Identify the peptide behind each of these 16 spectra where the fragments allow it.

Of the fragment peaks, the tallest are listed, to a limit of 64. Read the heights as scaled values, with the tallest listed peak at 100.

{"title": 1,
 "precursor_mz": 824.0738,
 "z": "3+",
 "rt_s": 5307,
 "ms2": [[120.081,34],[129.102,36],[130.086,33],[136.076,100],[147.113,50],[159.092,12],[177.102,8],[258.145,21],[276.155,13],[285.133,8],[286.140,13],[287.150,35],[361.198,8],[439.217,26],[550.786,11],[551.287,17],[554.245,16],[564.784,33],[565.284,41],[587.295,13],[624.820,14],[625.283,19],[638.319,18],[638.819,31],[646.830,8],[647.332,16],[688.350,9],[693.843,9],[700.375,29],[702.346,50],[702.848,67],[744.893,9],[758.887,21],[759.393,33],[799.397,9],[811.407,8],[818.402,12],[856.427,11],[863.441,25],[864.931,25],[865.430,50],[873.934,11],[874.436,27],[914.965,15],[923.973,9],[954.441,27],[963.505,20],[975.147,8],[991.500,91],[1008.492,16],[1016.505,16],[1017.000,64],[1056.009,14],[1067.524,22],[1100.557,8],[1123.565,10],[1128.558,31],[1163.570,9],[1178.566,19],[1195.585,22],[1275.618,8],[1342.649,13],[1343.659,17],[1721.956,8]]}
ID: [+57.0215]-FRPELYQHFQIETVADYEK, 50%; FRPE[+57.0215]LYQHFQIETVADYEK, 10%; something unlisted, 40%
Same sequence; the site is what is uncertain.
Annotation (top candidate): 120.081 = Imm-F, 129.102 = y_1-H2O, 130.086 = y_1-NH3, 136.076 = Imm-Y, 147.113 = y_1, 177.102 = a_1, 258.145 = y_2-H2O, 276.155 = y_2, 285.133 = internal-HF, 286.140 = internal-VAD, 361.198 = b_2, 439.217 = y_3, 554.245 = y_4, 564.784 = b_8²⁺, 565.284 = b_8²⁺ M+1, 587.295 = b_4, 625.283 = y_5, 638.319 = b_9²⁺, 700.375 = b_5, 702.346 = b_10²⁺, 702.848 = b_10²⁺ M+1, 758.887 = b_11²⁺, 759.393 = b_11²⁺ M+1, 818.402 = precursor-NH3³⁺, 863.441 = b_6, 864.931 = b_13-H2O²⁺, 865.430 = b_13-H2O²⁺ M+1, 873.934 = b_13²⁺, 954.441 = y_8, 963.505 = a_7, 991.500 = b_7, 1016.505 = b_16²⁺, 1067.524 = y_9, 1100.557 = a_8, 1128.558 = b_8, 1178.566 = y_10-NH3, 1195.585 = y_10, 1275.618 = b_9, 1342.649 = y_11, 1343.659 = y_11 M+1

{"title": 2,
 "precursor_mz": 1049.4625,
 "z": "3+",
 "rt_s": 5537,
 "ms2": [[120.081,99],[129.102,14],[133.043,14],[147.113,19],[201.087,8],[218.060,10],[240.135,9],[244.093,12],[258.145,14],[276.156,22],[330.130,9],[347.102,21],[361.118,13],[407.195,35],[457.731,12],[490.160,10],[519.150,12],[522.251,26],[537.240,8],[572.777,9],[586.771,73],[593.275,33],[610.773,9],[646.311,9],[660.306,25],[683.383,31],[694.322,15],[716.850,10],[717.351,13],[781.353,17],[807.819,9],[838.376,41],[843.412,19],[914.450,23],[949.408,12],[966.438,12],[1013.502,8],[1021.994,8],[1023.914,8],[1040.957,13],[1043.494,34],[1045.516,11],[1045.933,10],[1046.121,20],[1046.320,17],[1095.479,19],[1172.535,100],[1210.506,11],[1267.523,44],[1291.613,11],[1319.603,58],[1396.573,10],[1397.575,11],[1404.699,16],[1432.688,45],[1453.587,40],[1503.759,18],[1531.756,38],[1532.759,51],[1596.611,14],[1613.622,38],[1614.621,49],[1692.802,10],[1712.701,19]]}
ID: NEIRAVC[+57.0215]AEEFLVC[+57.0215]GEGDEQGSTWMEK isolated at M+2, 99%
Mods: carbamidomethylation on C7 and carbamidomethylation on C14
Monoisotopic mass: 3143.3634 Da
Annotation: 120.081 = Imm-F, 129.102 = y_1-H2O, 133.043 = Imm-C(cam), 147.113 = y_1, 201.087 = internal-AE, 218.060 = internal-C[+57.0215]G, 244.093 = b_2, 258.145 = y_2-H2O, 276.156 = y_2, 330.130 = internal-AEE, 347.102 = internal-C[+57.0215]GE, 361.118 = internal-C[+57.0215]AE, 407.195 = y_3, 457.731 = b_8²⁺, 490.160 = internal-C[+57.0215]AEE, 522.251 = b_9²⁺, 586.771 = b_10²⁺, 593.275 = y_4, 660.306 = b_11²⁺, 683.383 = b_6, 694.322 = y_5, 716.850 = b_12²⁺, 717.351 = b_12²⁺ M+1, 781.353 = y_6, 838.376 = y_7, 843.412 = b_7, 914.450 = b_8, 949.408 = y_8-NH3, 966.438 = y_8, 1043.494 = b_9, 1095.479 = y_9, 1172.535 = b_10, 1210.506 = y_10, 1267.523 = y_11, 1291.613 = a_11, 1319.603 = b_11, 1396.573 = y_12, 1397.575 = y_12 M+1, 1404.699 = a_12, 1432.688 = b_12, 1453.587 = y_13, 1503.759 = a_13, 1531.756 = b_13, 1532.759 = b_13 M+1, 1613.622 = y_14, 1614.621 = y_14 M+1, 1712.701 = y_15

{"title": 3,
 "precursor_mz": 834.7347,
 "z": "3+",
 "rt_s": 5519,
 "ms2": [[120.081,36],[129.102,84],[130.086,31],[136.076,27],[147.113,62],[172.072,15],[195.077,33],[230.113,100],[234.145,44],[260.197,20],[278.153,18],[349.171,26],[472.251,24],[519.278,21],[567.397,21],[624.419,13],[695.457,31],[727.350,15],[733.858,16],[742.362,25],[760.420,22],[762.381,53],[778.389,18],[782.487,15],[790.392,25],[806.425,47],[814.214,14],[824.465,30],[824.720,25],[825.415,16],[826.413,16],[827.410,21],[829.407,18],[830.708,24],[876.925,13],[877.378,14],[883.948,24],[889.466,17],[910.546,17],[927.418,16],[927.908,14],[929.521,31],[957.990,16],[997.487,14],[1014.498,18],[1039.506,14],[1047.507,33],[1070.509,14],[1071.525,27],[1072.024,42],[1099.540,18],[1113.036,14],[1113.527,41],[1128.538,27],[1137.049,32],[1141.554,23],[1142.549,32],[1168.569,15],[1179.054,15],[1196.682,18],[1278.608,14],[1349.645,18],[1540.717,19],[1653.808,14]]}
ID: TQMNNFLLSTANQQEIQGLDSK + a sodium ion in place of a proton (+21.982 Da) (site open), 90%
Annotation: 120.081 = Imm-F, 129.102 = y_1-H2O, 130.086 = y_1-NH3, 147.113 = y_1, 230.113 = b_2, 234.145 = y_2, 349.171 = y_3, 519.278 = y_5, 727.350 = y_13²⁺, 760.420 = y_7, 827.410 = y_15²⁺, 883.948 = y_16²⁺, 1014.498 = y_18²⁺, 1039.506 = y_9, 1071.525 = y_19²⁺, 1072.024 = y_19²⁺ M+1, 1128.538 = y_20-NH3²⁺, 1137.049 = y_20²⁺, 1540.717 = y_14, 1653.808 = y_15

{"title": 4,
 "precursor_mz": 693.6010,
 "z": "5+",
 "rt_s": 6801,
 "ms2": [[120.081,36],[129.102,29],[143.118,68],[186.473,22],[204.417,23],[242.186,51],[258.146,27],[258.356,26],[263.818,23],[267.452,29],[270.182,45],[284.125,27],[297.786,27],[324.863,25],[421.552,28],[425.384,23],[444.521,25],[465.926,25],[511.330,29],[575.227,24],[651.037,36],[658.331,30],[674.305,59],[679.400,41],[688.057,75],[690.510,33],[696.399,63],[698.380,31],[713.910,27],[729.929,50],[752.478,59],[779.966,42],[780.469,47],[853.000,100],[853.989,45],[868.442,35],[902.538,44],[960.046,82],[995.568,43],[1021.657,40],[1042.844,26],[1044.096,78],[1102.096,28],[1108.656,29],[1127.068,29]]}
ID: [+57.0215]-LVLAARAVVAIENPADVFVISSRPFGQRAVLK, 35%; something unlisted, 65%
Annotation: 120.081 = Imm-F, 129.102 = y_1-H2O, 143.118 = a_1, 242.186 = a_2, 270.182 = b_2, 284.125 = internal-PAD, 511.330 = b_10²⁺, 696.399 = y_19³⁺, 729.929 = y_13²⁺, 752.478 = b_7, 853.000 = y_15²⁺, 902.538 = y_16²⁺, 960.046 = y_17²⁺, 995.568 = y_18²⁺, 1021.657 = b_10, 1044.096 = y_19²⁺

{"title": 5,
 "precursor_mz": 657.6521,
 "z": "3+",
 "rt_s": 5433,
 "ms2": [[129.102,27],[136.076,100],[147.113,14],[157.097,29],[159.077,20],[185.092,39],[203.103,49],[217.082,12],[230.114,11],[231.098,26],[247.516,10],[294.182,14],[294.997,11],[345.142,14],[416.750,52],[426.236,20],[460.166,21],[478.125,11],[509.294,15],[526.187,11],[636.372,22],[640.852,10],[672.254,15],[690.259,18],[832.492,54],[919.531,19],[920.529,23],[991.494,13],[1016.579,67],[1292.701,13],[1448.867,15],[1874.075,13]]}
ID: TESAADDYTPSPVTQLFK isolated at M+1, 90%
Mods: none
Monoisotopic mass: 1968.9317 Da
Annotation: 129.102 = y_1-H2O, 136.076 = Imm-Y, 147.113 = y_1, 157.097 = internal-PS-CO, 159.077 = internal-SA, 185.092 = internal-PS, 203.103 = a_2, 217.082 = internal-ES, 230.114 = internal-TQ, 231.098 = b_2, 294.182 = y_2, 345.142 = internal-SAAD, 416.750 = y_7²⁺, 426.236 = internal-PVTQ, 636.372 = y_5, 640.852 = y_11²⁺, 672.254 = b_7-H2O, 690.259 = b_7, 832.492 = y_7, 919.531 = y_8, 920.529 = y_8 M+1, 1016.579 = y_9

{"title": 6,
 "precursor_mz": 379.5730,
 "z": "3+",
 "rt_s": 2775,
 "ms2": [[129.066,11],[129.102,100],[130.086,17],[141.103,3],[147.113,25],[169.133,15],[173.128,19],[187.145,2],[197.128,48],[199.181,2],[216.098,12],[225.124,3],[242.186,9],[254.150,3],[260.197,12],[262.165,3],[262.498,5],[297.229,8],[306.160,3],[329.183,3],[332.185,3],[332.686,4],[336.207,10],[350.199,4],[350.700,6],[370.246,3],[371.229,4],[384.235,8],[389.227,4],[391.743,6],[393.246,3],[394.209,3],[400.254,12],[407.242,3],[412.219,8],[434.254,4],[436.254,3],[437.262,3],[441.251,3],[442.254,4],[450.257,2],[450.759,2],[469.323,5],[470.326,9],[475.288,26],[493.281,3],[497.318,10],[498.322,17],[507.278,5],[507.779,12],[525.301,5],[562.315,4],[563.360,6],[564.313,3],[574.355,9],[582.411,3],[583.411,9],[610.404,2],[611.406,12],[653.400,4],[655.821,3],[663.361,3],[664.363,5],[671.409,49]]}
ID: [-18.0106]-EIIKPVSQIK, 75%; something unlisted, 25%
Annotation: 129.102 = y_1-H2O, 130.086 = y_1-NH3, 147.113 = y_1, 197.128 = a_2, 225.124 = b_2, 242.186 = y_2-H2O, 260.197 = y_2, 329.183 = internal-SQI, 336.207 = y_6²⁺, 370.246 = y_3-H2O, 371.229 = y_3-NH3, 391.743 = y_7-NH3²⁺, 400.254 = y_7²⁺, 412.219 = internal-PVSQ, 475.288 = y_4, 525.301 = internal-PVSQI, 563.360 = b_5, 574.355 = y_5, 653.400 = y_6-H2O, 671.409 = y_6

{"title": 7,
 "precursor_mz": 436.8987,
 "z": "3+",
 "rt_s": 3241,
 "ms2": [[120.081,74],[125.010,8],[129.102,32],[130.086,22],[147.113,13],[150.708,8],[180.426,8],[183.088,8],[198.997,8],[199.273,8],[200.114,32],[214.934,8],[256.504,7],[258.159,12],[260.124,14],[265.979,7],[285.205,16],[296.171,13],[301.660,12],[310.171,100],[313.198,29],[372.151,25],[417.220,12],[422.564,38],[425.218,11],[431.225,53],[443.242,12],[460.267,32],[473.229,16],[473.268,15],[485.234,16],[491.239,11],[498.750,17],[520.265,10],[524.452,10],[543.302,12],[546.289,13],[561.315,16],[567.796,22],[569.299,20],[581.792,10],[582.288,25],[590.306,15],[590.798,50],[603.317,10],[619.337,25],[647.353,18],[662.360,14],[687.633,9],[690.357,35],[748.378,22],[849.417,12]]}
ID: [+43.0058]-RIFTEVRC[+57.0215]GK, 90%
Mods: carbamylation on the N-terminus and carbamidomethylation on C8
Monoisotopic mass: 1307.6768 Da
Annotation: 120.081 = Imm-F, 129.102 = y_1-H2O, 130.086 = y_1-NH3, 147.113 = y_1, 200.114 = b_1, 285.205 = a_2, 296.171 = b_2-NH3, 301.660 = y_5-NH3²⁺, 310.171 = y_5²⁺, 313.198 = b_2, 425.218 = y_7²⁺, 431.225 = precursor-NH3³⁺, 443.242 = b_3-NH3, 460.267 = b_3, 473.229 = internal-VRC[+57.0215]G, 473.268 = b_7²⁺, 498.750 = y_8²⁺, 520.265 = y_4, 543.302 = b_4-H2O, 546.289 = y_9-H2O²⁺, 561.315 = b_4, 581.792 = b_9²⁺, 619.337 = y_5, 662.360 = a_5, 690.357 = b_5, 748.378 = y_6, 849.417 = y_7

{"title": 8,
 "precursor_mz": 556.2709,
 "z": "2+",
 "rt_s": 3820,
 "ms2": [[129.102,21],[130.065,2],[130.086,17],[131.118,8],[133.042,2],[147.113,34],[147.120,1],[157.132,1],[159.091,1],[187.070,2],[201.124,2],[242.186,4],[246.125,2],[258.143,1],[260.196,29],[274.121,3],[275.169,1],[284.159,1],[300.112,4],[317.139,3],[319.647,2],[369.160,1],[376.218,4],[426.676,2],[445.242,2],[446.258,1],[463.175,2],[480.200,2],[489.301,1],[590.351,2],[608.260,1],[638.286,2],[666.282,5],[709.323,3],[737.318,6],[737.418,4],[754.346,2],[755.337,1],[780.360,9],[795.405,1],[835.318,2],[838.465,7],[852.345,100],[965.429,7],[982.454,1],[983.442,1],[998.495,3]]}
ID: C[+57.0215]RYWADIK, 99%
Mods: carbamidomethylation on C1
Monoisotopic mass: 1110.5280 Da
Cleavage: one end was not made by the enzyme
Annotation: 129.102 = y_1-H2O, 130.086 = y_1-NH3, 133.042 = a_1, 147.113 = y_1, 159.091 = Imm-W, 187.070 = internal-AD, 242.186 = y_2-H2O, 260.196 = y_2, 300.112 = b_2-NH3, 317.139 = b_2, 369.160 = b_5²⁺, 426.676 = b_6²⁺, 446.258 = y_4, 463.175 = b_3-NH3, 480.200 = b_3, 638.286 = a_4, 666.282 = b_4, 709.323 = a_5, 737.318 = b_5, 795.405 = y_6, 835.318 = b_6-NH3, 852.345 = b_6, 965.429 = b_7

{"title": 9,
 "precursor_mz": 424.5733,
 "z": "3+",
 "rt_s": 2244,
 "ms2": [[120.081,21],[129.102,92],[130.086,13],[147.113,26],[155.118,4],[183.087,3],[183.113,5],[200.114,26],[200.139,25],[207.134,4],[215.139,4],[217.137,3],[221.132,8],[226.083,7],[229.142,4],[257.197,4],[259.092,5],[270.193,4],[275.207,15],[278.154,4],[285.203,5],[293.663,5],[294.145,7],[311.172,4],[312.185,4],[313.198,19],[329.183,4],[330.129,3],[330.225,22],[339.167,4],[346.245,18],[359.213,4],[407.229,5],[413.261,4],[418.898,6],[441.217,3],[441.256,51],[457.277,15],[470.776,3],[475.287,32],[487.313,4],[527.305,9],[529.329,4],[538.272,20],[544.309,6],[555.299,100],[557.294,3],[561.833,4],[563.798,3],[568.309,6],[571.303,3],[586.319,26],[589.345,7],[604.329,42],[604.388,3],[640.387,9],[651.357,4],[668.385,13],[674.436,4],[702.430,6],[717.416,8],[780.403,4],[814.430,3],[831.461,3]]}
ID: [+43.0058]-RLQNLEEAKK, 90%
Mods: carbamylation on the N-terminus
Monoisotopic mass: 1270.6993 Da
Annotation: 129.102 = y_1-H2O, 130.086 = y_1-NH3, 147.113 = y_1, 200.114 = b_1, 200.139 = internal-AK, 221.132 = b_3²⁺, 229.142 = y_4-H2O²⁺, 257.197 = y_2-H2O, 259.092 = internal-EE, 275.207 = y_2, 278.154 = b_4²⁺, 285.203 = a_2, 293.663 = y_5-H2O²⁺, 311.172 = internal-EAK-H2O, 313.198 = b_2, 329.183 = internal-EAK, 330.129 = internal-EEA, 346.245 = y_3, 359.213 = y_6²⁺, 407.229 = y_7-H2O²⁺, 413.261 = a_3, 418.898 = precursor-NH3³⁺, 441.256 = b_3, 457.277 = y_4-H2O, 475.287 = y_4, 527.305 = a_4, 538.272 = b_4-NH3, 555.299 = b_4, 586.319 = y_5-H2O, 604.329 = y_5, 640.387 = a_5, 651.357 = b_5-NH3, 668.385 = b_5, 717.416 = y_6, 780.403 = b_6-NH3, 814.430 = y_7-NH3, 831.461 = y_7

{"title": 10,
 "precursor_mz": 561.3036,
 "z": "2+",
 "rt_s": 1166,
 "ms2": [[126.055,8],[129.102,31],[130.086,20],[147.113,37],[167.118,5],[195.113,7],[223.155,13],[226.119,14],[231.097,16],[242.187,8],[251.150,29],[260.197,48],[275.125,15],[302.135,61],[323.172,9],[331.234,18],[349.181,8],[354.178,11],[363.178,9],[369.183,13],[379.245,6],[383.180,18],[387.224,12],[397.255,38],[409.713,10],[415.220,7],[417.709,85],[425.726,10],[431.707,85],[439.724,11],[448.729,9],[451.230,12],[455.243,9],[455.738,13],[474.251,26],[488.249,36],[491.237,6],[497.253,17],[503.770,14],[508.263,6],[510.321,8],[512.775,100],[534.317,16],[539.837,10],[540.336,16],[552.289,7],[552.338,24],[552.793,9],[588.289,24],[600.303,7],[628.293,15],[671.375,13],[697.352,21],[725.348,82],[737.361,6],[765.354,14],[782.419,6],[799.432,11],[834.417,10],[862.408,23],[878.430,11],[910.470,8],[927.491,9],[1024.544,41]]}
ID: PPQQHHHLK, 99%
Mods: none
Monoisotopic mass: 1120.5890 Da
Cleavage: one end was not made by the enzyme
Annotation: 129.102 = y_1-H2O, 130.086 = y_1-NH3, 147.113 = y_1, 167.118 = a_2, 195.113 = b_2, 223.155 = internal-HL-CO, 226.119 = internal-PQ, 242.187 = y_2-H2O, 251.150 = internal-HL, 260.197 = y_2, 275.125 = internal-HH, 323.172 = b_3, 354.178 = internal-PQQ, 363.178 = b_6²⁺, 379.245 = y_3-H2O, 397.255 = y_3, 431.707 = b_7²⁺, 451.230 = b_4, 455.738 = y_7-NH3²⁺, 488.249 = b_8²⁺, 491.237 = internal-PQQH, 512.775 = y_8²⁺, 534.317 = y_4, 552.793 = precursor-NH3²⁺, 588.289 = b_5, 628.293 = internal-PQQHH, 671.375 = y_5, 697.352 = a_6, 725.348 = b_6, 765.354 = internal-PQQHHH, 799.432 = y_6, 834.417 = a_7, 862.408 = b_7, 910.470 = y_7-NH3, 927.491 = y_7, 1024.544 = y_8

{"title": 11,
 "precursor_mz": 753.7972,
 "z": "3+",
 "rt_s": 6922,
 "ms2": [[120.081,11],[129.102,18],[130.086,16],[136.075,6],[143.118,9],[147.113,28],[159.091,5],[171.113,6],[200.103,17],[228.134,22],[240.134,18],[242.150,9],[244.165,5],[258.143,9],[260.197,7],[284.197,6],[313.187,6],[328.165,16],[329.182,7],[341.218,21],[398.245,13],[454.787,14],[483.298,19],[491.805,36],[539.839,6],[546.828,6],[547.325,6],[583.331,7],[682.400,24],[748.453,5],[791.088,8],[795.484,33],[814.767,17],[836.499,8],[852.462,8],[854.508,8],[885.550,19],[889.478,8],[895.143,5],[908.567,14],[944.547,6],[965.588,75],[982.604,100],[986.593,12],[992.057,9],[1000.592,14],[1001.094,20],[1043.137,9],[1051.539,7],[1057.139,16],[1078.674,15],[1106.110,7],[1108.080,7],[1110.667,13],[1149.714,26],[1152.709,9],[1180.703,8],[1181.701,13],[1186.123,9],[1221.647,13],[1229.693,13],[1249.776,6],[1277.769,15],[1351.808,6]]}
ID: unidentified

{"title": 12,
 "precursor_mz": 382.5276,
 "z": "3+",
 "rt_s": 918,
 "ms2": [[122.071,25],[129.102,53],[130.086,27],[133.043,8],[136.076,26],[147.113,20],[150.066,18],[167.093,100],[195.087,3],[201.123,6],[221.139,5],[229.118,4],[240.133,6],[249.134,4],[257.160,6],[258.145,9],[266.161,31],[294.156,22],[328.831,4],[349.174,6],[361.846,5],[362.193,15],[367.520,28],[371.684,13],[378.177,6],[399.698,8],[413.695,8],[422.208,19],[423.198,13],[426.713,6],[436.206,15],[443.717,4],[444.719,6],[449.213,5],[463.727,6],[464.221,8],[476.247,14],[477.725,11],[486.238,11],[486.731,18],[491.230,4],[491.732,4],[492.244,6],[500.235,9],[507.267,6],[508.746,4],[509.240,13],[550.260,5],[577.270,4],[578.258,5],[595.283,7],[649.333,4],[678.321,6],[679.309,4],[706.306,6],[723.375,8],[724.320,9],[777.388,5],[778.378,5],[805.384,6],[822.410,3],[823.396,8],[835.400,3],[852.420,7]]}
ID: [+57.0215]-HVEYREQK, 75%; H[+57.0215]VEYREQK, 15%
Same sequence; the site is what is uncertain.
Annotation (top candidate): 129.102 = y_1-H2O, 130.086 = y_1-NH3, 136.076 = Imm-Y, 147.113 = y_1, 167.093 = a_1, 195.087 = b_1, 201.123 = internal-VE-CO, 229.118 = internal-VE, 257.160 = y_2-H2O, 258.145 = y_2-NH3, 266.161 = a_2, 294.156 = b_2, 362.193 = y_5²⁺, 371.684 = b_5²⁺, 423.198 = b_3, 426.713 = y_6²⁺, 436.206 = b_6²⁺, 449.213 = internal-EYR, 476.247 = y_7²⁺, 491.230 = b_7-H2O²⁺, 491.732 = b_7-H2O²⁺ M+1, 500.235 = b_7²⁺, 577.270 = internal-YREQ, 578.258 = internal-EYRE, 723.375 = y_5, 835.400 = y_6-NH3, 852.420 = y_6

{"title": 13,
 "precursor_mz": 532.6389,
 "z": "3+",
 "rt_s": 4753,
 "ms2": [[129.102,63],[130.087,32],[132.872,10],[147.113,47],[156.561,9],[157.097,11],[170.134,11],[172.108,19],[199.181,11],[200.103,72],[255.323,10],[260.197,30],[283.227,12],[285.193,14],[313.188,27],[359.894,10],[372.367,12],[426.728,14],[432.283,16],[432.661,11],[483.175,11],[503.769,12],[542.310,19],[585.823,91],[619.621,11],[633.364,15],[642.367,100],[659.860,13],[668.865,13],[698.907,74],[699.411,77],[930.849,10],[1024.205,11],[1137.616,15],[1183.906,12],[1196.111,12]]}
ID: [+43.0058]-GVILSHRNMLATLK, 85%; something unlisted, 15%
Mods: carbamylation on the N-terminus
Monoisotopic mass: 1594.8977 Da
Annotation: 129.102 = y_1-H2O, 130.087 = y_1-NH3, 147.113 = y_1, 172.108 = a_2, 200.103 = b_2, 260.197 = y_2, 285.193 = a_3, 313.188 = b_3, 432.283 = y_4, 542.310 = y_9²⁺, 585.823 = y_10²⁺, 633.364 = y_11-H2O²⁺, 642.367 = y_11²⁺, 659.860 = b_12-H2O²⁺, 668.865 = b_12²⁺, 698.907 = y_12²⁺, 699.411 = y_12²⁺ M+1

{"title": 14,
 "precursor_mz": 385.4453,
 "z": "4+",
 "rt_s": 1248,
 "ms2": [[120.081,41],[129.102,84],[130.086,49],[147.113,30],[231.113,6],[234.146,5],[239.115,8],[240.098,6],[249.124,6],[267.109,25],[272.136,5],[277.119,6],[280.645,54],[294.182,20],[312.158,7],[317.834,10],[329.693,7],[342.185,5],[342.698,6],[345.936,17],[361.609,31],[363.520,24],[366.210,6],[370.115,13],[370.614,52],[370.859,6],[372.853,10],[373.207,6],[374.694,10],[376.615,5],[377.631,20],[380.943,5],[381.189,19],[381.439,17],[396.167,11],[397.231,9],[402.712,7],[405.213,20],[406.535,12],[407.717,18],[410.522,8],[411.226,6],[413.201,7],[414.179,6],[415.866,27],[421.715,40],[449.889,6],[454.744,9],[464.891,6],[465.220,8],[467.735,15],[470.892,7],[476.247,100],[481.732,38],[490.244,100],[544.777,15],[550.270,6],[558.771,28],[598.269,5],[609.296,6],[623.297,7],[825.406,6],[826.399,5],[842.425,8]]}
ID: unknown

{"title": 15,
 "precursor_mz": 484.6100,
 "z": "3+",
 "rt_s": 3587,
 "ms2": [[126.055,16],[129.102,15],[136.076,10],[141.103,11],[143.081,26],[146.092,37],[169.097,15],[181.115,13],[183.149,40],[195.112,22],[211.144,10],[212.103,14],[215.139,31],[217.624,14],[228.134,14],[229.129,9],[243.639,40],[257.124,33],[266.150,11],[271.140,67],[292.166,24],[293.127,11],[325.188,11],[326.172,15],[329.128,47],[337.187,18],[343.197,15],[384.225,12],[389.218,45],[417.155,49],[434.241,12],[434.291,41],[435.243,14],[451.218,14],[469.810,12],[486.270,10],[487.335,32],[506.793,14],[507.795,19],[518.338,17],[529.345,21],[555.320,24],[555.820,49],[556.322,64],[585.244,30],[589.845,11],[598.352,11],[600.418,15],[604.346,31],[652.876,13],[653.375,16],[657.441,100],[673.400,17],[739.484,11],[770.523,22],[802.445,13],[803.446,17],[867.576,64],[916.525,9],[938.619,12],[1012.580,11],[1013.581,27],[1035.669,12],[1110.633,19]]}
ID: [+57.0215]-AQC[+57.0215]PAPIGLALRK, 70%; something unlisted, 30%
Annotation: 129.102 = y_1-H2O, 229.129 = a_2, 257.124 = b_2, 266.150 = internal-PAP, 329.128 = internal-C[+57.0215]PA, 417.155 = b_3, 434.291 = y_8²⁺, 469.810 = y_9²⁺, 487.335 = y_4, 518.338 = y_10²⁺, 585.244 = b_5, 598.352 = y_11²⁺, 600.418 = y_5, 657.441 = y_6, 770.523 = y_7, 867.576 = y_8, 938.619 = y_9, 1035.669 = y_10

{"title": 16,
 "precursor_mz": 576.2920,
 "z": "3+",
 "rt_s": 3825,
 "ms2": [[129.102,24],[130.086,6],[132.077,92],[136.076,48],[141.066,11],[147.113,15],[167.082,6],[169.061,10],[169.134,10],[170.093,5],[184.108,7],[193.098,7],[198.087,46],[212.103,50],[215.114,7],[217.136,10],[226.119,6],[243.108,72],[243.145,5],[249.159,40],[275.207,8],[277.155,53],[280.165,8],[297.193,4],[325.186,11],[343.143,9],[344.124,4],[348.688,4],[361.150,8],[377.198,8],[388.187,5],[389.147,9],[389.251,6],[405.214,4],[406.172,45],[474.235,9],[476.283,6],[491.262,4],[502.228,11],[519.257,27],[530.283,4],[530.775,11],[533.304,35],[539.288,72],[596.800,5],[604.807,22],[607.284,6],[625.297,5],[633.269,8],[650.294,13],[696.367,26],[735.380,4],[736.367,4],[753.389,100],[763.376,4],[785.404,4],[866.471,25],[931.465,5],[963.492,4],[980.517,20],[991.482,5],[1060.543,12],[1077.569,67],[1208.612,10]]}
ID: [+57.0215]-GQYLMPNIGYGSNKK, 70%; something unlisted, 30%
Annotation: 129.102 = y_1-H2O, 130.086 = y_1-NH3, 136.076 = Imm-Y, 147.113 = y_1, 184.108 = internal-PN-CO, 212.103 = internal-PN, 215.114 = a_2, 243.108 = b_2, 243.145 = internal-NK, 249.159 = internal-YL-CO, 275.207 = y_2, 277.155 = internal-YL, 325.186 = internal-PNI, 343.143 = internal-MPN, 348.688 = y_6²⁺, 377.198 = y_7²⁺, 389.147 = b_3-NH3, 389.251 = y_3, 405.214 = internal-QYL, 406.172 = b_3, 476.283 = y_4, 491.262 = a_4, 502.228 = b_4-NH3, 519.257 = b_4, 530.283 = y_10-H2O²⁺, 530.775 = y_10-NH3²⁺, 533.304 = y_5, 539.288 = y_10²⁺, 604.807 = y_11²⁺, 633.269 = b_5-NH3, 650.294 = b_5, 696.367 = y_6, 735.380 = y_7-H2O, 736.367 = y_7-NH3, 753.389 = y_7, 866.471 = y_8, 963.492 = y_9-NH3, 980.517 = y_9, 1060.543 = y_10-NH3, 1077.569 = y_10, 1208.612 = y_11

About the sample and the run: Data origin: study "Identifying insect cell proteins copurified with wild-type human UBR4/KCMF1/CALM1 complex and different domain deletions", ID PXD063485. The sample originates from Trichoplusia ni. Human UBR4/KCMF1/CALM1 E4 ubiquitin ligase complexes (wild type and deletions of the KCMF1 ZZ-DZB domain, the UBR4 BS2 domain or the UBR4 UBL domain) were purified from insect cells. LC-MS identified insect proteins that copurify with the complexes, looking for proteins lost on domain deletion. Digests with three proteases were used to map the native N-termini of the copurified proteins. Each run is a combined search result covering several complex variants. Protein cleavage by trypsin. Tandem mass spectra were obtained on Orbitrap Exploris 480 by means of HCD fragmentation.